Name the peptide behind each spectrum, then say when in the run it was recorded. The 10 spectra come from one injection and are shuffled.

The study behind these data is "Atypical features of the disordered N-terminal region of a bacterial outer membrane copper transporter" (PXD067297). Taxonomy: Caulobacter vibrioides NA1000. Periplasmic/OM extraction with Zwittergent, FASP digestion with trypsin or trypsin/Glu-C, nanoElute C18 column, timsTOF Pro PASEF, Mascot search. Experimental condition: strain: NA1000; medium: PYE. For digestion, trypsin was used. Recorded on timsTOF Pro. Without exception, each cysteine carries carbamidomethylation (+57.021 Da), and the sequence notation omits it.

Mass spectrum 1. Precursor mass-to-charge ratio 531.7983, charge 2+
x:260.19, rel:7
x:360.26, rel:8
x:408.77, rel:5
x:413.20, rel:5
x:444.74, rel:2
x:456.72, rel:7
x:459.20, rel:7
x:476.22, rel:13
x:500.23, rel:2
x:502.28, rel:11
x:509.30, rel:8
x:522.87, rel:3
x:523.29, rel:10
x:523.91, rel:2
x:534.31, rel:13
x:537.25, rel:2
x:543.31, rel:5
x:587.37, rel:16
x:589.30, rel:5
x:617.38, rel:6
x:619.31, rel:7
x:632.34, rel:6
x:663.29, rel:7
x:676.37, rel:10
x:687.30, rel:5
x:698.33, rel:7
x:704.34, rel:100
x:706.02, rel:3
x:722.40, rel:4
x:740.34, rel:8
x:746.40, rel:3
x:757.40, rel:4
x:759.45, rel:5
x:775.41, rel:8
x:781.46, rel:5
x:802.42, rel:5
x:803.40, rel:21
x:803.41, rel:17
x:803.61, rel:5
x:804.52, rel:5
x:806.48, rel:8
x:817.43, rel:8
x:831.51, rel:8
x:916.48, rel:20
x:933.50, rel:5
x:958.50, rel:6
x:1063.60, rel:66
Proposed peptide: RFGDIDVLK
Estimated confidence: high
Peak labels:
260.19: y2
444.74: y8-H2O 2+
459.20: b4-NH3
476.22: b4
523.29: p-NH3 2+
587.37: y5
589.30: b5
687.30: b6-NH3
704.34: b6
775.41: a7
803.41: b7
916.48: b8
Recorded at 31.2 min

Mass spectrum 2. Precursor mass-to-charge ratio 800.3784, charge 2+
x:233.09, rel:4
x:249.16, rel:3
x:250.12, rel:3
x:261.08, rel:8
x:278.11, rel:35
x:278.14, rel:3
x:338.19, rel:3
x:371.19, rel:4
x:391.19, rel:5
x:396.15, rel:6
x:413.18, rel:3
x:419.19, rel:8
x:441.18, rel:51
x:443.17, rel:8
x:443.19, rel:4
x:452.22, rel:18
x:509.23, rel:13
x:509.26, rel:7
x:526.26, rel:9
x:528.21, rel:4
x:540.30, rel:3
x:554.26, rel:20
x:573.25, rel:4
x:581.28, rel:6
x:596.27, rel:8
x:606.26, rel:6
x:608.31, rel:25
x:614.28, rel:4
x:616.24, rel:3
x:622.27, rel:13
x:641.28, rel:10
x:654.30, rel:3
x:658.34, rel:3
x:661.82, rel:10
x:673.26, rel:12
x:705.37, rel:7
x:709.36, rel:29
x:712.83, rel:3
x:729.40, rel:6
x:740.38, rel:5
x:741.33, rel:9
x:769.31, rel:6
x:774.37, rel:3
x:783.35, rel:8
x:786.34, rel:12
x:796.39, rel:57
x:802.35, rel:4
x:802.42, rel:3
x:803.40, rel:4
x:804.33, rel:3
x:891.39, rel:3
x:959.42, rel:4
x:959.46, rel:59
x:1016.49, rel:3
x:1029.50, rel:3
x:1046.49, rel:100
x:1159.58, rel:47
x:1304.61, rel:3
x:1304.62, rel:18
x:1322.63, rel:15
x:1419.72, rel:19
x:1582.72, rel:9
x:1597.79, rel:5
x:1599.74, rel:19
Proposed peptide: YNYLSYSTGVNYR
Estimated confidence: high
Peak labels:
250.12: a2
261.08: b2-NH3
278.11: b2
338.19: y2
413.18: a3
441.18: b3
452.22: y3
526.26: a4
554.26: b4
608.31: y5
641.28: b5
661.82: y11 2+
709.36: y6
786.34: b6-H2O
796.39: y7
891.39: b7
959.46: y8
1046.49: y9
1159.58: y10
1304.62: y11-H2O
1322.63: y11
1599.74: p
Recorded at 31.4 min

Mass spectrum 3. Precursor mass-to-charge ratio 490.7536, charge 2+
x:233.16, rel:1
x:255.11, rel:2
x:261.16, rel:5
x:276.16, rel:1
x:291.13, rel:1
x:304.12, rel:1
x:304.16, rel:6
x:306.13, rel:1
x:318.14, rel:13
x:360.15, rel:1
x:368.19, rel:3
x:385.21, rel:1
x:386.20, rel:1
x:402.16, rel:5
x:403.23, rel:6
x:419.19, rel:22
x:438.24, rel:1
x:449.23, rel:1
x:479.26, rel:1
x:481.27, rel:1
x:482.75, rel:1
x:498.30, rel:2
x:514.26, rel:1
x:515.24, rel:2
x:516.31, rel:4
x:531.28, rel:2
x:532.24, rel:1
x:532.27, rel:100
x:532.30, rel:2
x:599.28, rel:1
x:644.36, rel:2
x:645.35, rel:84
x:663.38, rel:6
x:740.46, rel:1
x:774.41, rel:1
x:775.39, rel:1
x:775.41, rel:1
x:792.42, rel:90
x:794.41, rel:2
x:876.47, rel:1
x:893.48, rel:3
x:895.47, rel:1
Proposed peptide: STFLIDRE
Estimated confidence: high
Peak labels:
261.16: int. FL
304.16: y2
318.14: b3-H2O
402.16: y3-NH3
419.19: y3
438.24: y7-H2O 2+
449.23: b4
498.30: int. LIDR
514.26: y4-H2O
515.24: y4-NH3
532.27: y4
645.35: y5
774.41: y6-H2O
775.39: y6-NH3
792.42: y6
893.48: y7
Recorded at 29.0 min

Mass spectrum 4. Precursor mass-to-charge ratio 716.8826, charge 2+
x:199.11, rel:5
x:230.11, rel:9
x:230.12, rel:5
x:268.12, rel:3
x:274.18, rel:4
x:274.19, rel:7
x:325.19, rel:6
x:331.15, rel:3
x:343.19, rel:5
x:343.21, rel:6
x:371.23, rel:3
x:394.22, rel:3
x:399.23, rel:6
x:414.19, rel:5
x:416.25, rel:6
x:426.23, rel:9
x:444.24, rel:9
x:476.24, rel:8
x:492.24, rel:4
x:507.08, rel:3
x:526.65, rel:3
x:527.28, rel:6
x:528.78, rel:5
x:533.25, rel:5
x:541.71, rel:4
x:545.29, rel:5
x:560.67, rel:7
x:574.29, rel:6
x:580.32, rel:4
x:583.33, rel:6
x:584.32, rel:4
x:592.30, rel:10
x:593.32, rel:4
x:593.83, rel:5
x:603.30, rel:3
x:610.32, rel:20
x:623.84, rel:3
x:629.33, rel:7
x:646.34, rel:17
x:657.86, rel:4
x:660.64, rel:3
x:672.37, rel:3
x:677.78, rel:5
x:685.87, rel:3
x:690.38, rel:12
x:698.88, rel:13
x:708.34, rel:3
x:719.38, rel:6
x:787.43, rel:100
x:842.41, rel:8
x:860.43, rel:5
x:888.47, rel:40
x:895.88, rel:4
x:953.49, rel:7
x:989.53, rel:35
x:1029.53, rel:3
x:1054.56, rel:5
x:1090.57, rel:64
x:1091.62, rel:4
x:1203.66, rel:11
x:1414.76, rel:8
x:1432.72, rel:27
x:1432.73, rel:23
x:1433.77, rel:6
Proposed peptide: TGAITTTPTISDVR
Estimated confidence: high
Peak labels:
199.11: int. TP
230.11: b3
274.19: y2
325.19: b4-H2O
343.19: b4
394.22: y7 2+
416.25: a5
426.23: b5-H2O
444.24: b5
476.24: y4
527.28: b6-H2O
545.29: b6
593.32: y11-H2O 2+
593.83: y11-NH3 2+
629.33: y12-NH3 2+
646.34: b7
657.86: y13-NH3 2+
672.37: y6-H2O
690.38: y6
787.43: y7
888.47: y8
989.53: y9
1090.57: y10
1203.66: y11
Recorded at 27.8 min

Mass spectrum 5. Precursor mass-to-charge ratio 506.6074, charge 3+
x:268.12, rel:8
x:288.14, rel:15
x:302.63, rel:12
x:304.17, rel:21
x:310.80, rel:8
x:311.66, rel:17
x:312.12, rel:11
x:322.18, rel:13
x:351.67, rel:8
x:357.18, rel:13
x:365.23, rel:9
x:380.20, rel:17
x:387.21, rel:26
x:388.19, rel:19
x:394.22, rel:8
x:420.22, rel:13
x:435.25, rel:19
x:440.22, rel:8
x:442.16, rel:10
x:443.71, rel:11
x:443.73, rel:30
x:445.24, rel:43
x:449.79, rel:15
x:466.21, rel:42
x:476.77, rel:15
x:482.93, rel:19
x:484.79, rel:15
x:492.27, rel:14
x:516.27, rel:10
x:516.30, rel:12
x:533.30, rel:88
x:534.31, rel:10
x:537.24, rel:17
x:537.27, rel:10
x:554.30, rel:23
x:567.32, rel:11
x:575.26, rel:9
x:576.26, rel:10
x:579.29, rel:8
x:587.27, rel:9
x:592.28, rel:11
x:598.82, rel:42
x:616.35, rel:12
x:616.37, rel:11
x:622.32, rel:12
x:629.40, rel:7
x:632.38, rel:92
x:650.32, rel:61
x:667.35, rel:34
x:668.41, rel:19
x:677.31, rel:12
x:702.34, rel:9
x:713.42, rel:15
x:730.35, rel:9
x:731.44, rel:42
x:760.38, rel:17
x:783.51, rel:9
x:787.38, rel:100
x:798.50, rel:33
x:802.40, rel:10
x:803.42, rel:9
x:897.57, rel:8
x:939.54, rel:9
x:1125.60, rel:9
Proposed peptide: ALHAQ[+0.9840]GAHVVLSGTR
Estimated confidence: fairly high
Peak labels:
304.17: b3-H2O
322.18: b3
420.22: y4
443.73: b9 2+
445.24: y13 3+
516.27: y5-NH3
533.30: y5
554.30: y11-H2O 2+
579.29: b6
598.82: y12 2+
632.38: y6
650.32: b7
667.35: y13 2+
713.42: y7-H2O
731.44: y7
787.38: b8
939.54: y9
1125.60: y11
Recorded at 21.2 min

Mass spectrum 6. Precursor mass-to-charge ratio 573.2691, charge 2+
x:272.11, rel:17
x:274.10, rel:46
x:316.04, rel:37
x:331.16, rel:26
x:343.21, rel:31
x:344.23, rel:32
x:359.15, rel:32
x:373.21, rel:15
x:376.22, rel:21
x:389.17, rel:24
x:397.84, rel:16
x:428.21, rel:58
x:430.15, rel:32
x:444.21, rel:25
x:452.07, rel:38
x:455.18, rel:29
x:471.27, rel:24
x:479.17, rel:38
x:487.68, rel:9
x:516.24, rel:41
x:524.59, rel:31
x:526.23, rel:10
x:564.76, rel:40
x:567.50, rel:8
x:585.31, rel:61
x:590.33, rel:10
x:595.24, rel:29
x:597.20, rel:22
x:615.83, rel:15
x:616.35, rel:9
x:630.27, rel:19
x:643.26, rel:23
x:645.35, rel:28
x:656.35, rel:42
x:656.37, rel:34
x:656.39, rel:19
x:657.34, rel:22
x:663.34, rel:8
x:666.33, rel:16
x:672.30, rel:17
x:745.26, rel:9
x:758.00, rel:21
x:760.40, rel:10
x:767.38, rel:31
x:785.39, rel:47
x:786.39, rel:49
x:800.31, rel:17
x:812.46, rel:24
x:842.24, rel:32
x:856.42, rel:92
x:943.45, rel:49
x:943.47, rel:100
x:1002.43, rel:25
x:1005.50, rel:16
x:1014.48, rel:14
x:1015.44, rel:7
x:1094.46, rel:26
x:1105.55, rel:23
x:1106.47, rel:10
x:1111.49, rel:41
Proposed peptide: MASAQ[+0.9840]ANQPAR
Estimated confidence: high
Peak labels:
272.11: b3-H2O
343.21: y3
471.27: y4
564.76: p-NH3 2+
585.31: y5
656.35: y6
785.39: y7
856.42: y8
943.47: y9
1014.48: y10
Recorded at 13.7 min

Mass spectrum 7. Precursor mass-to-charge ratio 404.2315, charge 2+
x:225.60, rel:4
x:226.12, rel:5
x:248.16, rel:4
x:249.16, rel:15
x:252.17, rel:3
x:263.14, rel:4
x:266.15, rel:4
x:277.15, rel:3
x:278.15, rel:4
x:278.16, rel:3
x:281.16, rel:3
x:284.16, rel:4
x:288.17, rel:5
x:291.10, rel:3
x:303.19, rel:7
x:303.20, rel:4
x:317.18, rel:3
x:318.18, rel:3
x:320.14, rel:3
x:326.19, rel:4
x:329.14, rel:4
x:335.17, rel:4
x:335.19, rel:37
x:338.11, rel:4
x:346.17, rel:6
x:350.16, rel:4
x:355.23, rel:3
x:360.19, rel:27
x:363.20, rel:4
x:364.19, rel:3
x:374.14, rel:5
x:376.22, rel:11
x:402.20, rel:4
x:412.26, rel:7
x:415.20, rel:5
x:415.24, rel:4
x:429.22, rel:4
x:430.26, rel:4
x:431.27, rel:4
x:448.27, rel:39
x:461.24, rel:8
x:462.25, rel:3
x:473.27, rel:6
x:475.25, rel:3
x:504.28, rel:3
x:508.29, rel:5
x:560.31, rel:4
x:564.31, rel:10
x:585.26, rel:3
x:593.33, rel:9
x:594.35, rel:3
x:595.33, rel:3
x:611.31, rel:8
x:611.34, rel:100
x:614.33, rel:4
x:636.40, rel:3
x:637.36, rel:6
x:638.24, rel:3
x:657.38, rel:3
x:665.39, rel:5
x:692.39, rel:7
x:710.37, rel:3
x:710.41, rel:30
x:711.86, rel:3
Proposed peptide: PVYLSTK
Estimated confidence: high
Peak labels:
248.16: y2
249.16: int. YL-CO
263.14: int. VY
277.15: int. YL
317.18: y3-H2O
335.19: y3
360.19: b3
376.22: int. VYL
430.26: y4-H2O
448.27: y4
473.27: b4
560.31: b5
593.33: y5-H2O
611.34: y5
692.39: y6-H2O
710.41: y6
Recorded at 27.4 min

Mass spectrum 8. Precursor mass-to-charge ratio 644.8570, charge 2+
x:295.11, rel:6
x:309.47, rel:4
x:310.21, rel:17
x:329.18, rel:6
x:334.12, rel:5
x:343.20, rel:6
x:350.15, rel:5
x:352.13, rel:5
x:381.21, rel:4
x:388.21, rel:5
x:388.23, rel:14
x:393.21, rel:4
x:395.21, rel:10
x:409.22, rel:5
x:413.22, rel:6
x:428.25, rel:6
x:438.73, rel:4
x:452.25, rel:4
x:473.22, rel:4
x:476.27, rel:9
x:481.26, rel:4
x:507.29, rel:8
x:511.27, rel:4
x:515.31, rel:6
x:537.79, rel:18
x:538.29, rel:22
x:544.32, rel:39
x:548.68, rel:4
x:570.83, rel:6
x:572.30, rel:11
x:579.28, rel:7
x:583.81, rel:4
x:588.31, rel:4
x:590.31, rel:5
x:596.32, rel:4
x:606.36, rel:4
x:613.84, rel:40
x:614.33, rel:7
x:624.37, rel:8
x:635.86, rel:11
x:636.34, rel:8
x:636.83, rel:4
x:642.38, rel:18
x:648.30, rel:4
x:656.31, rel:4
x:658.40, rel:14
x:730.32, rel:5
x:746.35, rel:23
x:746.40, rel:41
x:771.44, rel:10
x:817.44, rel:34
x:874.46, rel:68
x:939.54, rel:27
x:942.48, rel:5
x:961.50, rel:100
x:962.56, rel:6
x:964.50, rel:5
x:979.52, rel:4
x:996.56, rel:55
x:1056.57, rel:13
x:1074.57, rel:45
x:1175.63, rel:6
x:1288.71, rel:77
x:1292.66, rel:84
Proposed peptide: LTLSGAVGNQ[+0.9840]SIK
Estimated confidence: fairly high
Alternatives: LTLSGAVGN[+0.9840]QSIK, very low
Too few site-determining ions to place the modification firmly.
Peak labels for the leading candidate:
310.21: b3-H2O
329.18: int. LSGA
409.22: y8 2+
476.27: y4
481.26: y10 2+
537.79: y11 2+
538.29: y11 2+ isotope
572.30: y5-H2O
588.31: y12 2+
590.31: y5
624.37: b7-H2O
635.86: p-H2O 2+
636.34: p-NH3 2+
642.38: b7
746.40: y7
817.44: y8
874.46: y9
942.48: b10
961.50: y10
1056.57: y11-H2O
1074.57: y11
1175.63: y12
1288.71: p
Recorded at 29.3 min

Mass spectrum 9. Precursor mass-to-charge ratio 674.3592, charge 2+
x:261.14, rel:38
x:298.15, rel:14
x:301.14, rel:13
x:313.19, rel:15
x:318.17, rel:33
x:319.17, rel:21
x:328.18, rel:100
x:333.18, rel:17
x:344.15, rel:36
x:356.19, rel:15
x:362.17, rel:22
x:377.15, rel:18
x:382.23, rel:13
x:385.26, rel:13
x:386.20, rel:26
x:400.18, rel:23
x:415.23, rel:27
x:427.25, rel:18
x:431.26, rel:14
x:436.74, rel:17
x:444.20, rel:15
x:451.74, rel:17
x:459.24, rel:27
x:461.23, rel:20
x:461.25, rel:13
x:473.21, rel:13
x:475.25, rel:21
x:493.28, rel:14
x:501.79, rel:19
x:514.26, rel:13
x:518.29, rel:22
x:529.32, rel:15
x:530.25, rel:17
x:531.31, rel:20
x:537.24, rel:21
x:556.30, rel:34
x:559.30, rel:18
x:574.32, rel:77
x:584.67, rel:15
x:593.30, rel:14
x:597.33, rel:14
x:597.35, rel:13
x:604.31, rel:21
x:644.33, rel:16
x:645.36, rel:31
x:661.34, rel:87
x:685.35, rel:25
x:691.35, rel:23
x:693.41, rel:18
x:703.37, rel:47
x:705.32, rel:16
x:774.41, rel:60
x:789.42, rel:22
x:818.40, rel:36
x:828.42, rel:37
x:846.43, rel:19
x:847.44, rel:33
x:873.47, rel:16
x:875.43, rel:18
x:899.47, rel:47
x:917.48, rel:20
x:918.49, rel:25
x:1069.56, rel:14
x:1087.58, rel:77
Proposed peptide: VIDVFAGSGALGLE
Estimated confidence: high
Peak labels:
261.14: y2
328.18: b3
427.25: b4
556.30: b5-H2O
559.30: y6
574.32: b5
645.36: b6
685.35: y8-H2O
703.37: y8
774.41: y9
789.42: b8
828.42: b9-H2O
846.43: b9
899.47: b10-H2O
917.48: b10
1069.56: b12-H2O
1087.58: b12
Recorded at 54.6 min

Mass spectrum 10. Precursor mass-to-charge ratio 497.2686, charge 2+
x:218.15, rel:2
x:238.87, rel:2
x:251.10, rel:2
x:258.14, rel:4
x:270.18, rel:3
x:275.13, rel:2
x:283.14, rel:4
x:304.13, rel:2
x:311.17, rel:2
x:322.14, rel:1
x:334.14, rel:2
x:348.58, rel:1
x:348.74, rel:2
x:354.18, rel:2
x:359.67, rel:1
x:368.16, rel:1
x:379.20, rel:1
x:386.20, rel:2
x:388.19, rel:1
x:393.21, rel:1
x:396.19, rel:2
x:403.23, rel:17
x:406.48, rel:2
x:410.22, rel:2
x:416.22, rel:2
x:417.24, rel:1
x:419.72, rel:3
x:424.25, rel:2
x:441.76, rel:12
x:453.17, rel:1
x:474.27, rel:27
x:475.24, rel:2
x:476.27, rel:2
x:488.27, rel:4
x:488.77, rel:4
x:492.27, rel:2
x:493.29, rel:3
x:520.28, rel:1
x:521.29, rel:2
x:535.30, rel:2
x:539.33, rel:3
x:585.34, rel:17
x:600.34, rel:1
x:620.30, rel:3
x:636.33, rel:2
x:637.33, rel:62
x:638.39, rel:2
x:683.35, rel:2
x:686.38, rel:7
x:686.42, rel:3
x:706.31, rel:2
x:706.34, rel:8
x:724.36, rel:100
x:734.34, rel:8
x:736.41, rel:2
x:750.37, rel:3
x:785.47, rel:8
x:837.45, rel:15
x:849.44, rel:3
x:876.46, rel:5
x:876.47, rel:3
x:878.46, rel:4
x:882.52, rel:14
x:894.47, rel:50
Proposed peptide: VGLSYALDR
Estimated confidence: high
Peak labels:
251.10: int. SY
270.18: b3
354.18: y6-NH3 2+
386.20: y3-NH3
403.23: y3
410.22: y7-H2O 2+
474.27: y4
488.27: p-H2O 2+
488.77: p-NH3 2+
520.28: b5
620.30: y5-NH3
637.33: y5
686.38: b7-H2O
706.34: y6-H2O
724.36: y6
837.45: y7
876.46: y8-H2O
894.47: y8
Recorded at 29.5 min